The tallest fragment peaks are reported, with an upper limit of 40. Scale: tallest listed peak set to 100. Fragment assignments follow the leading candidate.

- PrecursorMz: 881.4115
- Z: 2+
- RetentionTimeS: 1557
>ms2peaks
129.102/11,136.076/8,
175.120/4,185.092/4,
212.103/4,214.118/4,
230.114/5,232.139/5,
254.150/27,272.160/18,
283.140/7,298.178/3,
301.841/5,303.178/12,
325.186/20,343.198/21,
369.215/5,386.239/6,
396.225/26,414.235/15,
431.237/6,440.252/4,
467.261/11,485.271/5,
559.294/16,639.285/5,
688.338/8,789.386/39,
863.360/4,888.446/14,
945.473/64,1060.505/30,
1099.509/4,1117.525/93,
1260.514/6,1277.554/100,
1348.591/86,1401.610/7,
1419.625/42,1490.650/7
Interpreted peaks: y_1 175.120; int AAA 214.118; y_2 232.139; b_3-H2O 254.150; b_3 272.160; y_3 303.178; b_4-H2O 325.186; b_4 343.198; a_5 386.239; b_5-H2O 396.225; b_5 414.235; y_4 431.237; b_6-H2O 467.261; b_6 485.271; y_5 559.294; y_12(2+) 639.285; y_6 688.338; y_7 789.386; y_8 888.446; y_9 945.473; y_10 1060.505; y_11-H2O 1099.509; y_11 1117.525; y_12-NH3 1260.514; y_12 1277.554; y_13 1348.591; y_14-H2O 1401.610; y_14 1419.625; y_15 1490.650
Peptide: ASLAAAC(cam)GN(deam)GVTEQQAGR
Assignment confidence: 99%
Error: -1.5 ppm; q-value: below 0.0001; From protein: Cytosolic Fe-S cluster assembly factor NAR1 (SMACR_02924, A0A8S9A0D7); Protein positions: 135-152; Protein's organism: Sordaria macrospora; Order not shown by the fragments: A1-L3

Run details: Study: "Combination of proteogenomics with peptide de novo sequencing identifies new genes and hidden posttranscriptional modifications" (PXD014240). The sample was taken from Sordaria macrospora. Peptides were produced with trypsin as the protease.